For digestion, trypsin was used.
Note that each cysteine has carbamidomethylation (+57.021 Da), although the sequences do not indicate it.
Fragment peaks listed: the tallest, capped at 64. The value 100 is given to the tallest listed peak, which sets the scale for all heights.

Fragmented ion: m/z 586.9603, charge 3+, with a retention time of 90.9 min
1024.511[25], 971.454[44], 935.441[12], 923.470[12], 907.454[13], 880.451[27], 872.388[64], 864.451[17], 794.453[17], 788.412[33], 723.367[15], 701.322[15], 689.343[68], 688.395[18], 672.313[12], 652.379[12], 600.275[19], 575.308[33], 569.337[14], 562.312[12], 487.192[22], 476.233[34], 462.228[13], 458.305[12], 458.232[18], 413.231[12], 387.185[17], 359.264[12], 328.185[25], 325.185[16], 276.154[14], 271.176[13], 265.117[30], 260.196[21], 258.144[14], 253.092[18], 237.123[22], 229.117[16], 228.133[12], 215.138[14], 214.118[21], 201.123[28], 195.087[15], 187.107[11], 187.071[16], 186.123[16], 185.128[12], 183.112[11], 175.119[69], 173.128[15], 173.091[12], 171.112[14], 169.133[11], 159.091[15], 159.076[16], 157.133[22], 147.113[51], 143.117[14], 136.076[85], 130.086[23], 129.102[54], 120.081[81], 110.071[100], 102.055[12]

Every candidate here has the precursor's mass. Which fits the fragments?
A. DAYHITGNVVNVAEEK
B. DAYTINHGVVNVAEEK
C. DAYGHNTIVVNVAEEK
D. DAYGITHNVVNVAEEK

DAYHITGNVVNVAEEK, choice A.

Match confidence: confident
Labelled peaks: 102.055 = imm(E), 110.071 = imm(H), 129.102 = y1-H2O, 130.086 = y1-NH3, 136.076 = imm(Y), 143.117 = internal VA-CO, 147.113 = y1, 159.076 = a2, 171.112 = internal VA, 186.123 = internal NV-CO, 187.071 = b2, 214.118 = internal NV, 215.138 = internal IT, 258.144 = y2-H2O, 276.154 = y2, 387.185 = y3-H2O, 476.233 = y4, 487.192 = b4, 600.275 = b5, 672.313 = y6-NH3, 689.343 = y6, 701.322 = b6, 788.412 = y7, 872.388 = b8, 971.454 = b9